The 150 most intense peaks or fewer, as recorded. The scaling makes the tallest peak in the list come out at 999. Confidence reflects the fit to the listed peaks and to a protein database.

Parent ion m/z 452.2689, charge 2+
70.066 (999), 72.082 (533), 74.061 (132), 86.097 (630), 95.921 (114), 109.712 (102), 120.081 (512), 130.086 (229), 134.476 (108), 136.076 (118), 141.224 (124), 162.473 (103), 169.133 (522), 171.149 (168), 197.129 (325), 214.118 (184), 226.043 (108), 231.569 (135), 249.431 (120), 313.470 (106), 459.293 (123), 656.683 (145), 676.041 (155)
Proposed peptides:
1) PVFTVNVK	0.90
Modifications: none
Precursor mass error: +0.8 ppm
Share of listed intensity explained: 61%
Cleavages seen: 2 of 7
Explained peaks: 459.29 y4 | 197.13 b2 | 130.09 y1-NH3 | 169.13 a2 | 214.12 int VN | 70.07 immonium P | 72.08 immonium V | 74.06 immonium T | 120.08 immonium F

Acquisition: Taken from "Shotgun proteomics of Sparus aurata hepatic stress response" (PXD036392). The sample originates from Sparus aurata. Digest: trypsin. Tandem mass spectra were obtained on Q Exactive.